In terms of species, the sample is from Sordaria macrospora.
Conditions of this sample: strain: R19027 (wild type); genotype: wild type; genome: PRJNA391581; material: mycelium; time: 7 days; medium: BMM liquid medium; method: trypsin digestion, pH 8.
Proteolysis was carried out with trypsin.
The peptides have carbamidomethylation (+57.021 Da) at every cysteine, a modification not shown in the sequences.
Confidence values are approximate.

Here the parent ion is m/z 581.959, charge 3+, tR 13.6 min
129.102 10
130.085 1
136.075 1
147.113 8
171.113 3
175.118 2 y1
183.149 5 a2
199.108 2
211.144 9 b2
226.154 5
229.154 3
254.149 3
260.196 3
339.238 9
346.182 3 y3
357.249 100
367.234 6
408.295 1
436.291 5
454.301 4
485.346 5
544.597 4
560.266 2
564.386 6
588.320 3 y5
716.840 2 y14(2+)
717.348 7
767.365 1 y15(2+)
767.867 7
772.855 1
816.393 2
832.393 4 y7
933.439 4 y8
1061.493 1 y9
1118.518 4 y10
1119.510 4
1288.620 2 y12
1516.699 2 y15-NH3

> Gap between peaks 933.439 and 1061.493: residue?
Difference 128.054, in line with glutamine (Q) (residue mass 128.059).

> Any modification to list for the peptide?
No modifications to list.

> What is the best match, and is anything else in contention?
- LPTGSGLGQTDENKGNR [very strong, 99%]